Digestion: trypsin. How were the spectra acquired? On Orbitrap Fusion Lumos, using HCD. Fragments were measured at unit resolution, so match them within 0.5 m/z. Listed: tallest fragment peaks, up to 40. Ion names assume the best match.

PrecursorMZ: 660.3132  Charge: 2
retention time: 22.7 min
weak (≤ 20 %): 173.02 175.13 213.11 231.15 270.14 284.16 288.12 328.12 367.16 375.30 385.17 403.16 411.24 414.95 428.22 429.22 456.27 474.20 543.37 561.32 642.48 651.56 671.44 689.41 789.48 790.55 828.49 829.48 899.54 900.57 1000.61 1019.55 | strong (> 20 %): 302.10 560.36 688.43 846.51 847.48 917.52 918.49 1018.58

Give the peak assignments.
173.02 -> b2; 175.13 -> y1; 270.14 -> y2-18; 284.16 -> b3-18; 288.12 -> y2; 302.10 -> b3; 375.30 -> y3; 385.17 -> b4-18; 403.16 -> b4; 414.95 -> y8-18^2; 456.27 -> b5-18; 474.20 -> b5; 543.37 -> y5-17; 560.36 -> y5; 561.32 -> y5 M+1; 651.56 -> precursor-18^2; 671.44 -> y6-17; 688.43 -> y6; 689.41 -> y6 M+1; 789.48 -> y7; 790.55 -> y7 M+1; 828.49 -> y8-18; 846.51 -> y8; 847.48 -> y8 M+1; 899.54 -> y9-18; 917.52 -> y9; 918.49 -> y9 M+1; 1000.61 -> y10-18; 1018.58 -> y10; 1019.55 -> y10 M+1

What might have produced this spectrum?
DGETAGTQGQSLR
Estimated confidence: 0.99

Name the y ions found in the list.
y1, y2, y3, y5, y6, y7, y8, y9 and y10.

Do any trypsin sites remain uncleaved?
No site was missed.

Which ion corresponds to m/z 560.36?
The signal at m/z 560.36 corresponds to y5, namely the last 5 residues (GQSLR), charge 1+.

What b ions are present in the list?
b2, b3, b4 and b5.